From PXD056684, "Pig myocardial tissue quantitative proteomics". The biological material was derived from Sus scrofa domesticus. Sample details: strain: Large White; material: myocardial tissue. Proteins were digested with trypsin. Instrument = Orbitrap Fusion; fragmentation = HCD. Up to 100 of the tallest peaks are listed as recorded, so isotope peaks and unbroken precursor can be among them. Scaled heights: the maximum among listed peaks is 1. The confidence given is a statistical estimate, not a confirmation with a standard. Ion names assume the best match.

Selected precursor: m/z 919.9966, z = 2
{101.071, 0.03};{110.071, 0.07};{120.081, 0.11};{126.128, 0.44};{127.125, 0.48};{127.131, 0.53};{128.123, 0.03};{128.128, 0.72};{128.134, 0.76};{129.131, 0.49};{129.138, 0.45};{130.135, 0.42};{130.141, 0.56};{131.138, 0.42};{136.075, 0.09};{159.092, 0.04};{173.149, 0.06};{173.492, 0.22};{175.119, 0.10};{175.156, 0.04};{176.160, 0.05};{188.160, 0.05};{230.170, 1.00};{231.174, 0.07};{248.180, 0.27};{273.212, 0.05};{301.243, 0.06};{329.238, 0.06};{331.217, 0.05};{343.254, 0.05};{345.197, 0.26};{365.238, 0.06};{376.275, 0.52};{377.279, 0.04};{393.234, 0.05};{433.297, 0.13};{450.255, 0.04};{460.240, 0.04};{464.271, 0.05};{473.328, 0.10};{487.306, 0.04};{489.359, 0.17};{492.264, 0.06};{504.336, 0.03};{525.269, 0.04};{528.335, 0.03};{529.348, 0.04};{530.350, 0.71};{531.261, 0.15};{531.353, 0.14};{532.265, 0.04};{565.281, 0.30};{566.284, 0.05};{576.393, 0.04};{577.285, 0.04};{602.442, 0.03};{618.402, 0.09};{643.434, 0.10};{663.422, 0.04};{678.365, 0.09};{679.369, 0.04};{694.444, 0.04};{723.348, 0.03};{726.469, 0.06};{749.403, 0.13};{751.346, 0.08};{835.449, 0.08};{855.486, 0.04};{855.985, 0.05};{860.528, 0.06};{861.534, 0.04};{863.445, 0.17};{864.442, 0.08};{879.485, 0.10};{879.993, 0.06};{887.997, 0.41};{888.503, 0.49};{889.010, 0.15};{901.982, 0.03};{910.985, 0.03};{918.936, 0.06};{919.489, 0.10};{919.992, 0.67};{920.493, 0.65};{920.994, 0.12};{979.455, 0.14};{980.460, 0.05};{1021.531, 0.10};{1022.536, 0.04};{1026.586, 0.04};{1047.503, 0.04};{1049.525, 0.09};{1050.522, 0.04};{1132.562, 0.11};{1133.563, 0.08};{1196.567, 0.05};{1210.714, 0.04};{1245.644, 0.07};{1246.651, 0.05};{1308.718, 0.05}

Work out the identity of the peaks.
376.275 y1 +K[TMT6plex], 433.297 y2 +G, 530.350 y3 +P, 643.434 y4 +I, 393.234 b1 +[TMT6plex]-Y, 450.255 b2 +G, 565.281 b3 +D, 678.365 b4 +L, 749.403 b5 +A, 863.445 b6 +N, 1049.525 b7 +W, 1196.567 b8 +M[Oxidation], 726.469 y5-CH4SO, 1026.586 y7-CH4SO, 1210.714 y9-CH4SO, 1132.562 b8-CH4SO, 1245.644 b9-CH4SO, 365.238 a1, 835.449 a6, 1021.531 a7, 887.997 parent-CH4SO^2, 910.985 parent-H2O^2, 919.992 parent^2, 136.075 Y immonium, 159.092 W immonium, 230.170 whole tag, 126.128 reporter ion, 127.125 reporter ion, 127.131 reporter ion, 128.123 reporter ion, 128.128 reporter ion, 128.134 reporter ion, 129.131 reporter ion, 129.138 reporter ion, 130.135 reporter ion, 130.141 reporter ion, 131.138 reporter ion, 231.174 whole tag+i, 377.279 y1+i, 531.353 y3+i, 566.284 b3+i, 679.369 b4+i, 864.442 b6+i, 888.503 parent-CH4SO^2+i, 889.010 parent-CH4SO^2+2i, 920.493 parent^2+i, 920.994 parent^2+2i, 1022.536 a7+i, 1050.522 b7+i, 1133.563 b8-CH4SO+i, 1246.651 b9-CH4SO+i

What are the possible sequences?
[TMT6plex]-YGDLANWM[Oxidation]IPGK[TMT6plex] (0.99)

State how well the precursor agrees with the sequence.
The calculated value is m/z 919.9974, and the resulting error is -0.9 ppm.

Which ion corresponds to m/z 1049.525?
The annotation at m/z 1049.525 is b7, which stands for the first 7 residues (YGDLANW), charge 1+.